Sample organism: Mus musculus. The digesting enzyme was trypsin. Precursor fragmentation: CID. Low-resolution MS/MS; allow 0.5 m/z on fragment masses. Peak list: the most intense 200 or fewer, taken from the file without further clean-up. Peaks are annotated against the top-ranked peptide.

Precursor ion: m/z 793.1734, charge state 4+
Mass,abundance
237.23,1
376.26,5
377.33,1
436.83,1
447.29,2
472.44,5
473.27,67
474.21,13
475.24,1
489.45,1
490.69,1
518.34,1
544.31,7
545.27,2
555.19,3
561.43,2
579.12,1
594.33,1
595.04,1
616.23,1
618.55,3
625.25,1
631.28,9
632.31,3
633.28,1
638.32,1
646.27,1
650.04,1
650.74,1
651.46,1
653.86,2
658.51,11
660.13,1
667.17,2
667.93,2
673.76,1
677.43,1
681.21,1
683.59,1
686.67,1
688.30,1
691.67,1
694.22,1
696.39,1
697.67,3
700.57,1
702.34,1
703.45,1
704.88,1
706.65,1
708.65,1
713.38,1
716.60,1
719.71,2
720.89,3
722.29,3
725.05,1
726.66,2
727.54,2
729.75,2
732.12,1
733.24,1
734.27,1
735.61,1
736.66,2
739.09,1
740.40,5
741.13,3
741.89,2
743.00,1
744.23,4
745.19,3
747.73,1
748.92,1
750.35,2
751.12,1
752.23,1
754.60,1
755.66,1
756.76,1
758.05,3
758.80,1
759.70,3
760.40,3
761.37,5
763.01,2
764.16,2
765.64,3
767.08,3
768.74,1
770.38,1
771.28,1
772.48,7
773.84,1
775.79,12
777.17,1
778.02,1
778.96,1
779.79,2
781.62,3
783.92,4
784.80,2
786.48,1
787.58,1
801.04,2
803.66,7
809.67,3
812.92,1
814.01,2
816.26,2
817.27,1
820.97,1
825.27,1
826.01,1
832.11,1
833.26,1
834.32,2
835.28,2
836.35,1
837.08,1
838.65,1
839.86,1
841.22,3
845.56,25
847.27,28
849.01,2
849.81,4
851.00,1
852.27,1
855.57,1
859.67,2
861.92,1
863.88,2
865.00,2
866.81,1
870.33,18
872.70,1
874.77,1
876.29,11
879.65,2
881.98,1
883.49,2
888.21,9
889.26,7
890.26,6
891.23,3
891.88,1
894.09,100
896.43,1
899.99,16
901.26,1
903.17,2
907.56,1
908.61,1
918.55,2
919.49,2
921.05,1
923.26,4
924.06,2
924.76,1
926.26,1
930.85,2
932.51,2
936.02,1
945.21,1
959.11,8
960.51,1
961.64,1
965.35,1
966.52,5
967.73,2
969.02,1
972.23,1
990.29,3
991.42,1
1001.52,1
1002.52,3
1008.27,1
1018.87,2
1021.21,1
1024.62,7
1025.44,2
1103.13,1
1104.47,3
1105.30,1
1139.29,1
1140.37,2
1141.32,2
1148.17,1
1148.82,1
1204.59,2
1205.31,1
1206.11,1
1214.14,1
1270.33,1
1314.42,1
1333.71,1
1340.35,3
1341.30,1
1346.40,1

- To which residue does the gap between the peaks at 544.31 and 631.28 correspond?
  Observed difference: 86.97. Matching residue: serine (S). Residue mass: 87.03.

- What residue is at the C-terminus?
  That is lysine (K).

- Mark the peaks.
  - y1, 376.26
- y2, 473.27
- y3, 544.31
- y4, 631.28
- y12 2+, 741.13
- b5, 803.66
- b13 2+, 845.56
- b17 2+, 1024.62
- b16-H2O 2+, 959.11
- y1 iso1, 377.33
- y2 iso1, 474.21
- y3 iso1, 545.27
- y4 iso1, 632.31

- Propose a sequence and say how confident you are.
  (+229.16)-VLIFTSPC(+57.02)SVDQLSSALC(+57.02)SMLSAPK(+229.16)
How sure: 0.99
Lower-ranked matches: n/a

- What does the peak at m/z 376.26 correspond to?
  m/z 376.26: y1, the last residue (K), charge 1+.

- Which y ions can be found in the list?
  y1, y2, y3, y4 and y12.

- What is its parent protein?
  Tuberin (Tsc2, Q61037), residues 721 to 745.